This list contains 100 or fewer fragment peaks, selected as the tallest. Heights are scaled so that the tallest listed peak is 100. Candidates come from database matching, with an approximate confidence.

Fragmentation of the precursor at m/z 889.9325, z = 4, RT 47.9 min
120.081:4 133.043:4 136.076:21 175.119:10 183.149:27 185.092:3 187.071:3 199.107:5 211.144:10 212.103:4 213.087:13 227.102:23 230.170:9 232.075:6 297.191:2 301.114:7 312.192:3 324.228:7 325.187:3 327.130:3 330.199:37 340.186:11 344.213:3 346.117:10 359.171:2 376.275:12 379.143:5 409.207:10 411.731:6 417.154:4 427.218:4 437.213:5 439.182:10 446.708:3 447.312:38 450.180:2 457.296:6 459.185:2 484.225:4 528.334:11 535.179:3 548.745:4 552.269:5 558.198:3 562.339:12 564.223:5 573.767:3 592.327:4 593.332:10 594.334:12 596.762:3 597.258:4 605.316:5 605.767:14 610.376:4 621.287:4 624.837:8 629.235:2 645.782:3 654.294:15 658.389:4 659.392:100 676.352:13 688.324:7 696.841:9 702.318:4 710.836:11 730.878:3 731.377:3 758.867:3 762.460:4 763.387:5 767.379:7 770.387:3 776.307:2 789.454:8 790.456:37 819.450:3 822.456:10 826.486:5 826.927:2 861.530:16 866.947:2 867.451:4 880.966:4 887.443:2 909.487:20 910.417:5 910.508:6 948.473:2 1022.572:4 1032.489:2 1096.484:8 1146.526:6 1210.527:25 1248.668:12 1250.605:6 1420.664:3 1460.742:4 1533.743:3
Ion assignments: 376.275 -> y1 +K(+229.16), 447.312 -> y2 +A, 562.339 -> y3 +D, 659.392 -> y4 +P, 330.199 -> y4++, 822.456 -> y5 +Y, 411.731 -> y5++, 909.487 -> y6 +S, 1022.572 -> y7 +I, 1248.668 -> y9 +PE, 624.837 -> y9++, 1460.742 -> y11 +PD, 730.878 -> y11++, 605.316 -> b3 +(+229.16)-EM(+15.99)V, 676.352 -> b4 +A, 763.387 -> b5 +S, 910.417 -> b6 +M(+15.99), 1096.484 -> b8 +GE, 1210.527 -> b9 +N, 1420.664 -> b11 +PI, 1533.743 -> b12 +I, 1032.489 -> b8-CH4SO, 1146.526 -> b9-CH4SO, 183.149 -> internal PI-CO, 185.092 -> internal PD-CO, 187.071 -> internal GE, 199.107 -> internal PE-CO, 211.144 -> internal PI, 212.103 -> internal NP, 213.087 -> internal PD, 227.102 -> internal PE, 232.075 -> internal AC(+57.02), 301.114 -> internal GEN, 324.228 -> internal PII, 325.187 -> internal NPI, 327.130 -> internal NPD, 340.186 -> internal PEI, 346.117 -> internal C(+57.02)AN, 379.143 -> internal FAC(+57.02), 417.154 -> internal AC(+57.02)AN, 427.218 -> internal PEIS, 439.182 -> internal PDPE, 450.180 -> internal FAC(+57.02)A, 552.269 -> internal PDPEI, 120.081 -> F immonium, 133.043 -> C(cam) immonium, 136.076 -> Y immonium, 230.170 -> tag ion, 731.377 -> y11++ isotope
ID: (+229.16)-EM(+15.99)VASM(+15.99)GENPIIFAC(+57.02)ANPDPEISYPDAK(+229.16) (confidence 0.99)
Mods: a TMT 6/10/11-plex tag on the N-terminus, oxidation on M2, oxidation on M6, carbamidomethylation on C15 and a TMT 6/10/11-plex tag on K28
Chemical formula: C149[13C]8H244N34[15N]2O51S3
Monoisotopic mass: 3555.6977 Da
Share of listed intensity explained: 64%
Order not shown by the fragments: E1-V3, G7-E8, P10-I11, F13-N17, P18-D19, P20-E21

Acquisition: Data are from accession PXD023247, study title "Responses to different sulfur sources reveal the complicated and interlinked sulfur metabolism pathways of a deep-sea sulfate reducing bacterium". Sampled organism(s): Oceanidesulfovibrio marinus. Cleavage enzyme: trypsin. For these measurements the instrument was Q Exactive Plus and fragmentation was done by HCD.